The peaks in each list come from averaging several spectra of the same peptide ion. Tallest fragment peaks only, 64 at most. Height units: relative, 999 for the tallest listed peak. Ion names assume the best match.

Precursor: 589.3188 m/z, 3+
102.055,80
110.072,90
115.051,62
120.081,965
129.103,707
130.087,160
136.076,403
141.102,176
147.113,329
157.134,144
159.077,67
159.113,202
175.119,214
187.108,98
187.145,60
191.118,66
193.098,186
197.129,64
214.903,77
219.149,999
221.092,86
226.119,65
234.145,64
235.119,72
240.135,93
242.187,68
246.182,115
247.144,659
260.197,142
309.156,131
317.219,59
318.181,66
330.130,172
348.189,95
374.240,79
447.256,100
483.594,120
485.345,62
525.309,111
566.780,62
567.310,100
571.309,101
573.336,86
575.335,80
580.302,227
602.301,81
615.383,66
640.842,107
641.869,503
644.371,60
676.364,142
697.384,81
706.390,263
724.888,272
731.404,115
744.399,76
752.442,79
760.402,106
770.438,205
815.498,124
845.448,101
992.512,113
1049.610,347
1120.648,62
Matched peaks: 147.113 y1, 246.182 y2, 317.219 y3, 159.113 y3++, 374.240 y4, 615.383 y6, 815.498 y8, 1049.610 y10, 525.309 y10++, 1120.648 y11, 640.842 y12++, 676.364 y13++, 724.888 y14++, 483.594 y14+++, 760.402 y15++, 247.144 b2, 318.181 b3, 129.103 y1-H2O, 130.087 y1-NH3, 219.149 a2, 235.119 int. PH, 240.135 int. APA, 110.072 immonium H, 120.081 immonium F
Ranking: {"VFAPAC[Carbamidomethyl]APHSIQLGAVK": "secure, 99%"}
Mods: carbamidomethylation on C6 | Bond coverage: 12 of 16

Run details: Material from Escherichia coli was analysed. Fragmentation technique: HCD.